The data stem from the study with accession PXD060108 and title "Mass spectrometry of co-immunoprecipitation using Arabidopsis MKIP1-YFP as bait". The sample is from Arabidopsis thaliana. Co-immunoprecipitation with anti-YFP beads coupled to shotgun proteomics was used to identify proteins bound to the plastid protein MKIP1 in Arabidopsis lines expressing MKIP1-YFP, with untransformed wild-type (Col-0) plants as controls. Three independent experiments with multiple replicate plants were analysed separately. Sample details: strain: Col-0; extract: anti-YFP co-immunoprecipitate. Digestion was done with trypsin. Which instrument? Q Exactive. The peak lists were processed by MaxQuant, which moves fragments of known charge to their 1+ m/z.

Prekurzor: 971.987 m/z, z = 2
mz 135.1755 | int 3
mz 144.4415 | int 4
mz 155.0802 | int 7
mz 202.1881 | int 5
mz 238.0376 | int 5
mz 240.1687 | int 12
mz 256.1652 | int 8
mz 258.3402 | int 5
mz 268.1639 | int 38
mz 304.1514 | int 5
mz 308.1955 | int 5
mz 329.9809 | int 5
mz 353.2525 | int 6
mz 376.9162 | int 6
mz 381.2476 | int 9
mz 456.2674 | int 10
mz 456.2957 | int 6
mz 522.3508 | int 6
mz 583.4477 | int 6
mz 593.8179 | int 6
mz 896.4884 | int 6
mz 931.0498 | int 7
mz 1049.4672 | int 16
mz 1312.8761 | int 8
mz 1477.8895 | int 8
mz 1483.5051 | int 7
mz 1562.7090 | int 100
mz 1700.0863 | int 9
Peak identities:
| m/z | ion |
|---|---|
| 1562.7090 | y13 |
| 268.1639 | b3 |
| 1049.4672 | y9 |
| 240.1687 | a3 |
| 381.2476 | b4 |
| 155.0802 | b2 |
| 353.2525 | a4 |
Peptide candidates:
- GPILPWMVVEDDESSLR [90%]
PTMs: none; Elemental formula: C86H135N21O28S; Calculated monoisotopic mass: 1941.9506 Da; Bonds covered: 4 of 16; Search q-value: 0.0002; Observed mass: 1941.959 Da; Residues whose order the peaks leave open: G1-P2, P5-V8, V9-R17